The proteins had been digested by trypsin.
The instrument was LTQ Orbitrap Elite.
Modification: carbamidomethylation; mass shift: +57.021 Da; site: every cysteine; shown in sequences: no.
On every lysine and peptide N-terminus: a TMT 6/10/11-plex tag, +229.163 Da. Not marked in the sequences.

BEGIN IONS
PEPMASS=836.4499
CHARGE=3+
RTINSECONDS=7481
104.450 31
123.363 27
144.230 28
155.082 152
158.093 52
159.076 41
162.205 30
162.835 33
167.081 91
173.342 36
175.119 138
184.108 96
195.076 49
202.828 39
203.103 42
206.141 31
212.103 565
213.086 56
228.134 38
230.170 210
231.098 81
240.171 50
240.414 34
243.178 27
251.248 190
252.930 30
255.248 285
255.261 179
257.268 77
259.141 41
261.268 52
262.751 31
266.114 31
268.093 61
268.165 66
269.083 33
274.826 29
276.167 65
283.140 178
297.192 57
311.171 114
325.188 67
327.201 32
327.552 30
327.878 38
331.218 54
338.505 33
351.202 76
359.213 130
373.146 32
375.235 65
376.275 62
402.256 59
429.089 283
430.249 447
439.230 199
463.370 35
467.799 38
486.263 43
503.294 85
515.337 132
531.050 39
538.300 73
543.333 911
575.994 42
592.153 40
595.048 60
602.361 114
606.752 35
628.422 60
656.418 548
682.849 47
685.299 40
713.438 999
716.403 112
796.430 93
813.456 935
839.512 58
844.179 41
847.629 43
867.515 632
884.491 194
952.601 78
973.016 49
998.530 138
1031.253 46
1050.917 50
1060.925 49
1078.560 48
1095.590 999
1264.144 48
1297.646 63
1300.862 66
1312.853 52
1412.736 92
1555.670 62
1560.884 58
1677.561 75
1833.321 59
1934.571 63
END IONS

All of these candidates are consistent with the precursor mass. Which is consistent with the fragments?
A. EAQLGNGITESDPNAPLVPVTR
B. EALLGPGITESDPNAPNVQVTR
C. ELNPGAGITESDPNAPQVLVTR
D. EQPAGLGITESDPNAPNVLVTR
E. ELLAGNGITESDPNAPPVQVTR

Select B (EALLGPGITESDPNAPNVQVTR).

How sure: very strong
Peak labels:
b5	713.438
y10	1095.590
y7	813.456
b3	543.333
b7	867.515
internal PN	212.103
b4	656.418
b2	430.249
tag ion	230.170
internal PNVQ	439.230
y8	884.491
internal PNA	283.140
internal GP	155.082
y1	175.119
y9	998.530
a3	515.337
b1	359.213
internal PNV	311.171
y5	602.361
y6	716.403
internal PN-28	184.108
y7-17	796.430
b12	1412.736
y4	503.294
internal TE	231.098
internal PNVQV	538.300
internal LGPG	325.188
internal LGP	268.165
y3	375.235
y2	276.167
y12	1297.646
a4	628.422
a2	402.256
a7	839.512
internal DP	213.086
a1	331.218
y1-17	158.093
y10-17	1078.560
y4-17	486.263
internal TE-28	203.103
y2-17	259.141
internal VQ	228.134
internal VQV	327.201